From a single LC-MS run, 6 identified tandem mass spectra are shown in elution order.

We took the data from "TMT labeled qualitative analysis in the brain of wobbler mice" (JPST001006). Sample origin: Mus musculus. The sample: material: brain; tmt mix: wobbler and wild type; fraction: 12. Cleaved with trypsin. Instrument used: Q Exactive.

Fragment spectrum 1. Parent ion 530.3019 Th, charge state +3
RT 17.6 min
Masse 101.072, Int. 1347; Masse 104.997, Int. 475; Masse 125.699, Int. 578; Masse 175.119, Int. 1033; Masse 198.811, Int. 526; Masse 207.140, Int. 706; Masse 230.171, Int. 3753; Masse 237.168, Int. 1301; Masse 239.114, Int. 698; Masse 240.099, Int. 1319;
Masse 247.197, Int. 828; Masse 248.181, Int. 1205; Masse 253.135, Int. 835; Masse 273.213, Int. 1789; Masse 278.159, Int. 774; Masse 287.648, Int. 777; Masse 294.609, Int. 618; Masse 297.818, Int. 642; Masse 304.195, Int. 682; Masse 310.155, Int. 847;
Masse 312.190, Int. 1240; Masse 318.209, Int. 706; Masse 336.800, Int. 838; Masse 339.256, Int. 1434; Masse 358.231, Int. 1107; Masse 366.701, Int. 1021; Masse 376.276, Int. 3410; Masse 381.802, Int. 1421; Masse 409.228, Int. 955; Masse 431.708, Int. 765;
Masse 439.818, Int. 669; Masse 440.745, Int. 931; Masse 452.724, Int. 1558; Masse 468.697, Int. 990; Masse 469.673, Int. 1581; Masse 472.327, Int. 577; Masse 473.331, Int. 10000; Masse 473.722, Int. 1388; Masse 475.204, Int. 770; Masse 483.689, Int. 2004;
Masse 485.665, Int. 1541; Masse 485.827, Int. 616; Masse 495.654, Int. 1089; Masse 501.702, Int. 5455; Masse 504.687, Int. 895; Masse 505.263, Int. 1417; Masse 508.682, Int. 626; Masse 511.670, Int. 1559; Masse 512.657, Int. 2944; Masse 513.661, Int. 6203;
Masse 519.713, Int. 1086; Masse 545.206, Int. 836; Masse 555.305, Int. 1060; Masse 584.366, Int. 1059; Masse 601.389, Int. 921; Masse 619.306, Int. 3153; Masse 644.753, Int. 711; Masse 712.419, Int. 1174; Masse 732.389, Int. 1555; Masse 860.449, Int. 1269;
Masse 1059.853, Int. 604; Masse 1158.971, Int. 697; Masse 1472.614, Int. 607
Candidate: (tmt)-QM(ox)NLQQQPK(tmt) (confidence 0.99)
PTMs: a TMT 6/10/11-plex tag on the N-terminus, oxidation on M2 and a TMT 6/10/11-plex tag on K9
Theoretical neutral mass: 1587.8809 Da
Precursor error: +1.9 ppm
Explained intensity: 36%
Bond coverage: 8 of 8
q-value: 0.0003
Assignments: {"376.276": "y1", "473.331": "y2", "237.168": "y2++", "601.389": "y3", "358.231": "b1", "505.263": "b2", "619.306": "b3", "732.389": "b4", "860.449": "b5", "584.366": "y3-NH3", "712.419": "y4-NH3", "555.305": "b3-CH4SO", "101.072": "immonium Q", "230.171": "cleaved tag"}

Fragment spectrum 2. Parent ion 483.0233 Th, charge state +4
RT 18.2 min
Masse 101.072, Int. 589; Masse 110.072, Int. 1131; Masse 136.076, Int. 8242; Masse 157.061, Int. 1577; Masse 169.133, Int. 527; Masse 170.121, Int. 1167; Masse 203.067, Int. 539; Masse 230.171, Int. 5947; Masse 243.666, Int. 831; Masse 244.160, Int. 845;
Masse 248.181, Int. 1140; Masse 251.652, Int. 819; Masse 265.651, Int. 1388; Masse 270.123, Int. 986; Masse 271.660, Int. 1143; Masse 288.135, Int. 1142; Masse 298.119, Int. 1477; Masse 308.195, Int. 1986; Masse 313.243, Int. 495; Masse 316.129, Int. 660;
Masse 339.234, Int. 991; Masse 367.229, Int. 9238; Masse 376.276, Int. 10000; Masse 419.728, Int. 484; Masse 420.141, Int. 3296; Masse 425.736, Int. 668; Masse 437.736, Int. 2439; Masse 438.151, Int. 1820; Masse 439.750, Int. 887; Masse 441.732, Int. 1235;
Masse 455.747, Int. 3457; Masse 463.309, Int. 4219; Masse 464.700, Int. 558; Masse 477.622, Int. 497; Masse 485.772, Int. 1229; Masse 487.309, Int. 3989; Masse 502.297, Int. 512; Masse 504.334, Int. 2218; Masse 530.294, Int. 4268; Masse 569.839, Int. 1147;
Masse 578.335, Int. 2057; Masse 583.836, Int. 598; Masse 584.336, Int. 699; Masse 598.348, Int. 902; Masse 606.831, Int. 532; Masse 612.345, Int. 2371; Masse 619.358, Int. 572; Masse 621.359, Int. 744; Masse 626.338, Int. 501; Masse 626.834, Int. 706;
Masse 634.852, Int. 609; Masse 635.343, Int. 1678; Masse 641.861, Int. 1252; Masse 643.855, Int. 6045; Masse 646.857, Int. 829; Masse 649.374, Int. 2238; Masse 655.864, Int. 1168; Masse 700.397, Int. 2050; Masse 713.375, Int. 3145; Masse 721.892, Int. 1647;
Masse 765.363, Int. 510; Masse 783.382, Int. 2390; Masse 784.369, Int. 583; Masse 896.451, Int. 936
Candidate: (tmt)-HYLGNRPVGSDQK(tmt) (confidence 0.99)
PTMs: a TMT 6/10/11-plex tag on the N-terminus and a TMT 6/10/11-plex tag on K13
Theoretical neutral mass: 1928.0634 Da
Precursor error: +0.4 ppm
Explained intensity: 59%
Bond coverage: 10 of 12
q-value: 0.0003
Assignments: {"376.276": "y1", "504.334": "y2", "619.358": "y3", "643.855": "y10++", "367.229": "b1", "530.294": "b2", "265.651": "b2++", "700.397": "b4", "485.772": "b6++", "583.836": "b8++", "612.345": "b9++", "655.864": "b10++", "713.375": "b11++", "487.309": "y2-NH3", "244.160": "y2-NH3++", "606.831": "y9-NH3++", "634.852": "y10-H2O++", "635.343": "y10-NH3++", "646.857": "b10-H2O++", "339.234": "a1", "502.297": "a2", "203.067": "SD internal", "101.072": "immonium Q", "110.072": "immonium H", "136.076": "immonium Y", "230.171": "cleaved tag", "584.336": "b8++ isotope"}

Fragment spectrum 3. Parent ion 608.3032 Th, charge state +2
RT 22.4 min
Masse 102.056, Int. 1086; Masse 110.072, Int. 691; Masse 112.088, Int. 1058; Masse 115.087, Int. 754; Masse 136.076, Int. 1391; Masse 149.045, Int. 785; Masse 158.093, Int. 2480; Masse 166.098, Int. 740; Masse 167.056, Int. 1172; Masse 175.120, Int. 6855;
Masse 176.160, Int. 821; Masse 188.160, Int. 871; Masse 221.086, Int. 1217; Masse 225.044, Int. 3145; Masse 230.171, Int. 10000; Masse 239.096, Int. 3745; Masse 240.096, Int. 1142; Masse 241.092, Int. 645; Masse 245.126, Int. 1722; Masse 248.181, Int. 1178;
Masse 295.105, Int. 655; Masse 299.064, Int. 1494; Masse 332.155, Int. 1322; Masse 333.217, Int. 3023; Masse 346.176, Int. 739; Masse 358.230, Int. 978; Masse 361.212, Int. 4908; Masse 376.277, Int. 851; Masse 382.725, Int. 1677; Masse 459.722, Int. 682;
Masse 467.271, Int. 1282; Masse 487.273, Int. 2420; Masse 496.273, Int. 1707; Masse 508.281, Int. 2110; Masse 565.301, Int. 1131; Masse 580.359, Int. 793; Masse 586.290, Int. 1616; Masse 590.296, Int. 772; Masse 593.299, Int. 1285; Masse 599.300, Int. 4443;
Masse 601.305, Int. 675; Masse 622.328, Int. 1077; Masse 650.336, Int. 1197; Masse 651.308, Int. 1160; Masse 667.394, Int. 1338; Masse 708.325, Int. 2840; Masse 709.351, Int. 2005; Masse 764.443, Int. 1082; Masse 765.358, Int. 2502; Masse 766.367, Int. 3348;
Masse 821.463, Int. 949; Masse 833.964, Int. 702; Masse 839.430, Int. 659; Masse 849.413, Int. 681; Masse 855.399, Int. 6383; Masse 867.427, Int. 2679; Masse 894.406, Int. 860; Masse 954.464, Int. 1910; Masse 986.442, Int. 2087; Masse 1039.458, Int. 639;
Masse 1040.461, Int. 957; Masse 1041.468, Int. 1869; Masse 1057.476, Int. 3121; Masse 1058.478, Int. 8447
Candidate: (tmt)-MFGGSGTSSR (confidence 0.99)
PTMs: a TMT 6/10/11-plex tag on the N-terminus
Theoretical neutral mass: 1214.5917 Da
Precursor error: +0.2 ppm
Explained intensity: 50%
Bond coverage: 9 of 9
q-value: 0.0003
Assignments: {"175.120": "y1", "651.308": "y7", "708.325": "y8", "855.399": "y9", "361.212": "b1", "508.281": "b2", "565.301": "b3", "622.328": "b4", "709.351": "b5", "766.367": "b6", "867.427": "b7", "954.464": "b8", "158.093": "y1-NH3", "245.126": "y2-NH3", "332.155": "y3-NH3", "849.413": "b7-H2O", "333.217": "a1", "839.430": "a7", "599.300": "precursor-H2O++", "112.088": "immonium R-NH3", "230.171": "cleaved tag"}

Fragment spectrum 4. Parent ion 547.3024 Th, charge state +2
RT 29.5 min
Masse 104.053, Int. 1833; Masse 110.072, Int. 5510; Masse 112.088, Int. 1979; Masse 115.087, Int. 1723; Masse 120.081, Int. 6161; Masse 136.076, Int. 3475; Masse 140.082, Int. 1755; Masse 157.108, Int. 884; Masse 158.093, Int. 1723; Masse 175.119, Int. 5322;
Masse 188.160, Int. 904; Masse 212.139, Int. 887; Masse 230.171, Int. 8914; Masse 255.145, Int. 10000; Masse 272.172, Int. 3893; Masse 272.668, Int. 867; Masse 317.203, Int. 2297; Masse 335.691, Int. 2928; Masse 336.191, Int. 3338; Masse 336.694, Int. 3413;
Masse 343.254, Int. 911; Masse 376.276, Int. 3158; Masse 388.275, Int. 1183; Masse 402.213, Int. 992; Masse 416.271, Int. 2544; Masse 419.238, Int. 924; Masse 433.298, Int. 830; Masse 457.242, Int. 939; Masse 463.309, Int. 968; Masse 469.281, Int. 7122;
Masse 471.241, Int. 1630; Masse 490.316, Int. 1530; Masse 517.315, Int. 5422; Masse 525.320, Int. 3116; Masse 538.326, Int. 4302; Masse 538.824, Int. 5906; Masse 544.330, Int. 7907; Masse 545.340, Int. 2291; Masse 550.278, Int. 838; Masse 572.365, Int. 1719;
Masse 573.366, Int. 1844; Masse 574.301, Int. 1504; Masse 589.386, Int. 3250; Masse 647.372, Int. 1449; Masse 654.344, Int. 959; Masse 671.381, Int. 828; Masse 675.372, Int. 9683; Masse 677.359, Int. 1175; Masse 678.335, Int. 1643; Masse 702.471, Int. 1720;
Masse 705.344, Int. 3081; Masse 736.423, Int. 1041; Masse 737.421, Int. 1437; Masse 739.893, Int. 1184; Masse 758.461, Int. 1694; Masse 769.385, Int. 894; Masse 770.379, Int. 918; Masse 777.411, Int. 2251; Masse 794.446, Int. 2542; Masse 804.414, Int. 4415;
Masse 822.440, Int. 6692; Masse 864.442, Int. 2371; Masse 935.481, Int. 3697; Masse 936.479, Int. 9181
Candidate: (tmt)-SVQMFPR (confidence 0.99)
PTMs: a TMT 6/10/11-plex tag on the N-terminus
Theoretical neutral mass: 1092.5953 Da
Precursor error: -4.6 ppm
Explained intensity: 44%
Bond coverage: 6 of 6
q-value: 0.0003
Assignments: {"175.119": "y1", "272.172": "y2", "419.238": "y3", "550.278": "y4", "678.335": "y5", "777.411": "y6", "317.203": "b1", "416.271": "b2", "544.330": "b3", "675.372": "b4", "822.440": "b5", "157.108": "y1-H2O", "158.093": "y1-NH3", "255.145": "y2-NH3", "402.213": "y3-NH3", "388.275": "a2", "647.372": "a4", "794.446": "a5", "104.053": "immonium M", "112.088": "immonium R-NH3", "120.081": "immonium F", "230.171": "cleaved tag"}

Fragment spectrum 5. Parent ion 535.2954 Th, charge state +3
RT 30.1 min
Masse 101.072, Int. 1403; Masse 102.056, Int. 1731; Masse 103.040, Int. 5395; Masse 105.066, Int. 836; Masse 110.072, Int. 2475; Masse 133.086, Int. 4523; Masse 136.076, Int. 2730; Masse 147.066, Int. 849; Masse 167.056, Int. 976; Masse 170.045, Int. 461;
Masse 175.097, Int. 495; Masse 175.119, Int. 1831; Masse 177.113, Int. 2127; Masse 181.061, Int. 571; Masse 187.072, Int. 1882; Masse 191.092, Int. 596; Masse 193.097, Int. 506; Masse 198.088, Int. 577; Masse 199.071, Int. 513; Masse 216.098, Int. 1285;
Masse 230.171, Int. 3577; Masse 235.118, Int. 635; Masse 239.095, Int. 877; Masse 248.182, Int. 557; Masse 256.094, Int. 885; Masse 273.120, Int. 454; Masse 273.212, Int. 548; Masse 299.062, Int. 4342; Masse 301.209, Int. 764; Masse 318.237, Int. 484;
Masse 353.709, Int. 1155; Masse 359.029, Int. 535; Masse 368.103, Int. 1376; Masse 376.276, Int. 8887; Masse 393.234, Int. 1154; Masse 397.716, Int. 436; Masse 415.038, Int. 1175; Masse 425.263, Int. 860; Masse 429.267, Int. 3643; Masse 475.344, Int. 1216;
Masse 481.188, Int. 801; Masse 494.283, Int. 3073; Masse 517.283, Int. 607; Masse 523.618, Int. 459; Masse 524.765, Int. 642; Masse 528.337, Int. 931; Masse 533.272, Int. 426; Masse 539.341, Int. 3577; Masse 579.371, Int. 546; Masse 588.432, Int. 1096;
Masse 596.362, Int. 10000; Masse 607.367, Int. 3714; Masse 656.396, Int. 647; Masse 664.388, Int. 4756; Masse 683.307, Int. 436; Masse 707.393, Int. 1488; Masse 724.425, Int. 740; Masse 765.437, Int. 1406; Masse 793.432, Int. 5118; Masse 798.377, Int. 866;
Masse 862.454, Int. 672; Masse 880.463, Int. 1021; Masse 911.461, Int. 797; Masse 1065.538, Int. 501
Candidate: (tmt)-YTLGESQGYK(tmt) (confidence 0.99)
PTMs: a TMT 6/10/11-plex tag on the N-terminus and a TMT 6/10/11-plex tag on K10
Theoretical neutral mass: 1602.8659 Da
Precursor error: -1.0 ppm
Explained intensity: 55%
Bond coverage: 9 of 9
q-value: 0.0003
Assignments: {"376.276": "y1", "539.341": "y2", "596.362": "y3", "724.425": "y4", "393.234": "b1", "494.283": "b2", "607.367": "b3", "664.388": "b4", "793.432": "b5", "880.463": "b6", "1065.538": "b8", "707.393": "y4-NH3", "397.716": "y5-NH3++", "862.454": "b6-H2O", "579.371": "a3", "765.437": "a5", "187.072": "GE internal", "198.088": "SQ-H2O internal", "216.098": "SQ internal", "273.120": "SQG internal", "101.072": "immonium Q", "102.056": "immonium E", "136.076": "immonium Y", "230.171": "cleaved tag"}
Probable co-eluting peptide: (tmt)-AQVQLDSDHLEEDIHR [z=4] - y1 175.119, y3 425.263, b2 429.267, b3 528.337, b4 656.396, y6 798.377, y7 911.461

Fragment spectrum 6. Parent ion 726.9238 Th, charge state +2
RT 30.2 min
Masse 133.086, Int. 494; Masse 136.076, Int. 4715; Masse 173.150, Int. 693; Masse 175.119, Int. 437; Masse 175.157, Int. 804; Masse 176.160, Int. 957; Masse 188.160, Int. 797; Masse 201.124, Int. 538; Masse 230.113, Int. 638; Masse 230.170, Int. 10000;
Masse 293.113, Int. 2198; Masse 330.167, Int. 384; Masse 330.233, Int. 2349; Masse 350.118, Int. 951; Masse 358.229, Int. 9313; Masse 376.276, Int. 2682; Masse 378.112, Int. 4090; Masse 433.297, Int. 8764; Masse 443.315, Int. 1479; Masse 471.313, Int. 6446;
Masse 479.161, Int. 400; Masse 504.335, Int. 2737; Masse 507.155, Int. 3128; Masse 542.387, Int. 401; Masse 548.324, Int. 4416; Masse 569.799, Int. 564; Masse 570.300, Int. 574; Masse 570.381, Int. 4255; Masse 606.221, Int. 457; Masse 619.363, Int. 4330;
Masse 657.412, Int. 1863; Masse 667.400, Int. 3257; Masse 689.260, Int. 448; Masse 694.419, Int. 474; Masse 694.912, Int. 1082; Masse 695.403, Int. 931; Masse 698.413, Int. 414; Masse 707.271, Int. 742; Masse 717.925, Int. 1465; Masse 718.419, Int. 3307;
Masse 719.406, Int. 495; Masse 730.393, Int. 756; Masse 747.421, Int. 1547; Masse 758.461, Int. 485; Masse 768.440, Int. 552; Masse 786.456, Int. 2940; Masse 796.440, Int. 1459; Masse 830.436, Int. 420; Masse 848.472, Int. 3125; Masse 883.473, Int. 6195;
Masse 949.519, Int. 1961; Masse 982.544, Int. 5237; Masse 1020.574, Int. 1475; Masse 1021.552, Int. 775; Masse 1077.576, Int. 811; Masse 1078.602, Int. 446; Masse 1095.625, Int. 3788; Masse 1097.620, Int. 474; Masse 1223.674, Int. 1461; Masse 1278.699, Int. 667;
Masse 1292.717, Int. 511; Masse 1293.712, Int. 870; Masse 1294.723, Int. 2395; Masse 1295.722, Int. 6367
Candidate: (tmt)-QIVSEYAGK(tmt) (confidence 0.99)
PTMs: a TMT 6/10/11-plex tag on the N-terminus and a TMT 6/10/11-plex tag on K9
Theoretical neutral mass: 1451.8390 Da
Precursor error: -4.1 ppm
Explained intensity: 64%
Bond coverage: 8 of 8
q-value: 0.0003
Assignments: {"376.276": "y1", "433.297": "y2", "504.335": "y3", "667.400": "y4", "796.440": "y5", "883.473": "y6", "982.544": "y7", "1095.625": "y8", "358.229": "b1", "471.313": "b2", "570.381": "b3", "657.412": "b4", "786.456": "b5", "949.519": "b6", "1077.576": "b8", "1078.602": "y8-NH3", "768.440": "b5-H2O", "330.233": "a1", "443.315": "a2", "542.387": "a3", "758.461": "a5", "717.925": "precursor-H2O++", "718.419": "precursor-NH3++", "293.113": "EY internal", "136.076": "immonium Y", "230.170": "cleaved tag"}